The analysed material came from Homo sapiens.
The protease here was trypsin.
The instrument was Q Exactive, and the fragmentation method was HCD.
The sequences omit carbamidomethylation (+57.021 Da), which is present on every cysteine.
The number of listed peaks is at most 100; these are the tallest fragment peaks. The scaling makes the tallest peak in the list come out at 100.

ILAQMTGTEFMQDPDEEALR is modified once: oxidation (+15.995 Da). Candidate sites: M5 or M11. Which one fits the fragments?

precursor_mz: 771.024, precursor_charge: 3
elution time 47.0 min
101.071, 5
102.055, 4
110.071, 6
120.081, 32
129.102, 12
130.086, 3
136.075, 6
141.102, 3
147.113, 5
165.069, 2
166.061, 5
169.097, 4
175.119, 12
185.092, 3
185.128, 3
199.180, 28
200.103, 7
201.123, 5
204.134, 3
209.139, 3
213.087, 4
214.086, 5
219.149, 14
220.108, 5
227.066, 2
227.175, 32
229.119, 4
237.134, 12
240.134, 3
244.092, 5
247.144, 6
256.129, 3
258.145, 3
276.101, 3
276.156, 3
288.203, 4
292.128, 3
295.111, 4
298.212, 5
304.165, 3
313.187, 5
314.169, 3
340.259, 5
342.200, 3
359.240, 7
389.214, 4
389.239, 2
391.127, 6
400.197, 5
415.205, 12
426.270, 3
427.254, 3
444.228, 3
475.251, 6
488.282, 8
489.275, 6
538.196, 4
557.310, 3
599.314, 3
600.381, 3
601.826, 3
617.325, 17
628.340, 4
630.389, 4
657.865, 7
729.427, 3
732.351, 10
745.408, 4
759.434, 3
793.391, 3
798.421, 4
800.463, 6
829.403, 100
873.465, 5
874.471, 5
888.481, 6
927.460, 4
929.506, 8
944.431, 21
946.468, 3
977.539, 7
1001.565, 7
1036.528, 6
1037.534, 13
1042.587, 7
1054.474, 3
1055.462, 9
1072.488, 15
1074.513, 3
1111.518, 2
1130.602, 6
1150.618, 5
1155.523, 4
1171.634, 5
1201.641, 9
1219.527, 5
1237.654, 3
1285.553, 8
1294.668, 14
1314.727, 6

The site is M11: ILAQMTGTEFM[Oxidation]QDPDEEALR. The signal assigned to b5 at 557.310 and y10 at 1219.527 is compatible with M11 and not with M5.

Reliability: 0.99
Annotation: 829.403 y7, 120.081 imm(F), 227.175 b2, 199.180 a2, 944.431 y8, 617.325 y5, 1072.488 y9, 175.119 y1, 415.205 y7(2+), 732.351 y6, 1055.462 y9-17, 488.282 y4, 359.240 y3, 200.103 int AQ, 391.127 int M[Oxidation]QD, 101.071 imm(Q), 244.092 int QD, 298.212 b3, 313.187 int LAQ, 1219.527 y10, 295.111 int FM[Oxidation], 288.203 y2, 927.460 b9-18, 213.087 int DP, 1155.523 y10-64, 798.421 b8-18, 102.055 imm(E), 538.196 int FM[Oxidation]QD, 276.101 int M[Oxidation]Q, 185.092 int DP-28, 426.270 b4, 1054.474 y9-18, 599.314 y5-18, 557.310 b5, 314.169 int EAL, 185.128 int LA, 444.228 int LAQM